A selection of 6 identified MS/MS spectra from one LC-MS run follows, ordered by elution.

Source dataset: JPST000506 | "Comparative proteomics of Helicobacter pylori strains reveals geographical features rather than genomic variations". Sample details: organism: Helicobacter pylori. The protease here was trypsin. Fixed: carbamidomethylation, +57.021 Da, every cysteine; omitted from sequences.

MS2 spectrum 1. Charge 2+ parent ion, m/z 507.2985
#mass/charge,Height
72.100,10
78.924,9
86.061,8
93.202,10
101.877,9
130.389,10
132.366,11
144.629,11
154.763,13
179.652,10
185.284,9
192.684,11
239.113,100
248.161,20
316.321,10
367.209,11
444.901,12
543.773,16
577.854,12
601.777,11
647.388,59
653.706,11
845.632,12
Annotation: 647.388 y5; 239.113 b2; 367.209 b3
Possible peptides: {"THKPVIYR": "fairly confident, 85%"}
Formula: C47H76N14O11
Matched intensity: 43%
Bonds covered: 2 of 7
Taxon: Helicobacter pylori

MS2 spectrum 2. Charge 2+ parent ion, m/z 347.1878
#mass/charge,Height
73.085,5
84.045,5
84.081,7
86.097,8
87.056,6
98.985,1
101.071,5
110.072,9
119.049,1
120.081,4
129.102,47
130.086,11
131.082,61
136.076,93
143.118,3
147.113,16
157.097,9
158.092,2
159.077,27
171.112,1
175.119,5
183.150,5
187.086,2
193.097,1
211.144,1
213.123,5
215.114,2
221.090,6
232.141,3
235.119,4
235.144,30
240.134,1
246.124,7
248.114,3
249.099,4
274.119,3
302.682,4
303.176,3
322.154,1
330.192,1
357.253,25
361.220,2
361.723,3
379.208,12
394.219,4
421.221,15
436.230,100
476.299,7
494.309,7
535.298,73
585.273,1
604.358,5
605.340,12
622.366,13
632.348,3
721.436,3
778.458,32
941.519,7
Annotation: 175.119 y1; 232.141 y2; 379.208 y3; 436.230 y4; 535.298 y5; 159.077 b2; 158.092 y1-NH3; 215.114 y2-NH3; 240.134 b3-H2O; 131.082 a2; 120.081 immonium F
Possible peptides: {"SAVGFGR": "confident, 99%"}
Formula: C30H48N10O9
Matched intensity: 39%
Bonds covered: 5 of 6
Probable second peptide in the scan: VYGVQHPIK, 3+, precursor 347.53. Ions: 147.113 y1; 494.309 y4; 622.366 y5; 721.436 y6; 778.458 y7; 941.519 y8

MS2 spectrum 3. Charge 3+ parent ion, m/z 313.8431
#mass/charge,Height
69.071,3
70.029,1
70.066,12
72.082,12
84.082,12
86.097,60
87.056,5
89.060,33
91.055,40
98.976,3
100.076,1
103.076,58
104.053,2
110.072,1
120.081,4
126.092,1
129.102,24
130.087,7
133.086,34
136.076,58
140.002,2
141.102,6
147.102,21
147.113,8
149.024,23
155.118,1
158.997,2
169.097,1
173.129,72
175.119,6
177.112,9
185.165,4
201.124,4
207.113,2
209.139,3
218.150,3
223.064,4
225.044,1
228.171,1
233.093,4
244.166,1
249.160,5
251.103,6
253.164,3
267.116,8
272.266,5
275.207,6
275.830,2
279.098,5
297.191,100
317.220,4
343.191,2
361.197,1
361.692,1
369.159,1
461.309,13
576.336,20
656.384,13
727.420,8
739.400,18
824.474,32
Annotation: 147.113 y1; 275.207 y2; 461.309 y4; 576.336 y5; 739.400 y6; 201.124 b2; 129.102 y1-H2O; 130.087 y1-NH3; 361.197 y6-H2O²⁺; 361.692 y6-NH3²⁺; 173.129 a2; 72.082 immonium V; 84.082 immonium K-NH3; 86.097 immonium L/I; 136.076 immonium Y
Possible peptides: {"SLYDSVKK": "confident, 99%"}
Formula: C42H70N10O14
Matched intensity: 39%
Bonds covered: 5 of 7
Taxon: Helicobacter pylori

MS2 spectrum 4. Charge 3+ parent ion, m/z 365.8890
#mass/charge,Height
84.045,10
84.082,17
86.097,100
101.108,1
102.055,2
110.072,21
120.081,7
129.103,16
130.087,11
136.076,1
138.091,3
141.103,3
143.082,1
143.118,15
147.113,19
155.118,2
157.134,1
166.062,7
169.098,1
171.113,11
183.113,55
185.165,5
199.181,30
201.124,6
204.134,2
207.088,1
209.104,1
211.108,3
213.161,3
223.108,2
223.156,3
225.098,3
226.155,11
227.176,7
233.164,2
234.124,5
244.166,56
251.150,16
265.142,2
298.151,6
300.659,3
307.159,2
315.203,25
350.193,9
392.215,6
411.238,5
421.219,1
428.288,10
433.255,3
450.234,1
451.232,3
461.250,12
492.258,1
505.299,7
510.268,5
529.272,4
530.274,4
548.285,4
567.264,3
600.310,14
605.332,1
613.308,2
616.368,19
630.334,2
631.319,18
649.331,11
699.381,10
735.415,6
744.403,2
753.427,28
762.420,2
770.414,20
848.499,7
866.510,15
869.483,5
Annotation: 147.113 y1; 392.215 y4; 529.272 y5; 265.142 y5²⁺; 600.310 y6; 300.659 y6²⁺; 699.381 y7; 350.193 y7²⁺; 770.414 y8; 869.483 y9; 227.176 b2; 129.103 y1-H2O; 130.087 y1-NH3; 201.124 y2-NH3; 199.181 a2; 84.082 immonium K-NH3; 86.097 immonium L/I; 101.108 immonium K; 110.072 immonium H
Possible peptides: {"LIVAVAHSSAK": "confident, 99%"}
Formula: C49H86N14O14
Matched intensity: 41%
Bonds covered: 7 of 10
Taxon: Helicobacter pylori
Probable second peptide in the scan: EVIHSTLAPK, 3+, precursor 365.55. Ions: 244.166 y2; 315.203 y3; 428.288 y4; 616.368 y6; 753.427 y7; 866.510 y8

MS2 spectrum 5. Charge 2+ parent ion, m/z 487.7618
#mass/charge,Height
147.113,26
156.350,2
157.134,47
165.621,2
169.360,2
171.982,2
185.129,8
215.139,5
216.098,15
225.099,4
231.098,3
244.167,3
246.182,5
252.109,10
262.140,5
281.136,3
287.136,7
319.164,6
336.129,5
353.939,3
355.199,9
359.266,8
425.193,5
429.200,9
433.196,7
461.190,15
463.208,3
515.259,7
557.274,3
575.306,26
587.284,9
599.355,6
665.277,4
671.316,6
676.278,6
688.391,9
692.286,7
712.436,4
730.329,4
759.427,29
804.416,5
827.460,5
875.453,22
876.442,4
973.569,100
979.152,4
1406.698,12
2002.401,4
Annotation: 147.113 y1; 575.306 y5; 688.391 y6; 759.427 y7; 216.098 b2; 287.136 b3; 429.200 internal-LEGE
Possible peptides: {"TNAILEGEK": "confident, 98%"}
Formula: C41H71N11O16
Matched intensity: 24%
Bonds covered: 4 of 8
Taxon: Helicobacter pylori

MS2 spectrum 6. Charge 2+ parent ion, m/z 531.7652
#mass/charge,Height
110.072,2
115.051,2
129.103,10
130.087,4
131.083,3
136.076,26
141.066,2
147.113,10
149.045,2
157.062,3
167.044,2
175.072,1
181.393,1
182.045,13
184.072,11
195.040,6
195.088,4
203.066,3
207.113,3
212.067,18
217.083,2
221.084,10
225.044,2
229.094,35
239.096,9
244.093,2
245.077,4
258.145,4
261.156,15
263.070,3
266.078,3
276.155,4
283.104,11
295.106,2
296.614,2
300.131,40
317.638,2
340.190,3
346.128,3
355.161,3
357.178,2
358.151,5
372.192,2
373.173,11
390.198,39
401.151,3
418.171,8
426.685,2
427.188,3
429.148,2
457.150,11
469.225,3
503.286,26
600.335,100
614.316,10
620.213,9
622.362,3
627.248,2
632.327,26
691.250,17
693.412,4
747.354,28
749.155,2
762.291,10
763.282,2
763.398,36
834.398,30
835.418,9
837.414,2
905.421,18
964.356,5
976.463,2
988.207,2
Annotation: 147.113 y1; 261.156 y2; 390.198 y3; 503.286 y4; 600.335 y5; 763.398 y6; 229.094 b2; 300.131 b3; 129.103 y1-H2O; 130.087 y1-NH3; 372.192 y3-H2O; 373.173 y3-NH3; 212.067 b2-NH3; 283.104 b3-NH3; 244.093 internal-EN; 340.190 internal-PLE; 357.178 internal-LEN; 136.076 immonium Y
Possible peptides: {"NNAYPLENK": "confident, 99%"}
Formula: C46H71N13O16
Matched intensity: 54%
Bonds covered: 7 of 8
Probable second peptide in the scan: DM[Oxidation]GHYAASDEINEK, 3+, precursor 532.56. Ions: 263.070 b2; 276.155 y2; 457.150 b4; 620.213 b5; 632.327 y5; 691.250 b6; 747.354 y6; 762.291 b7; 905.421 y8; 976.463 y9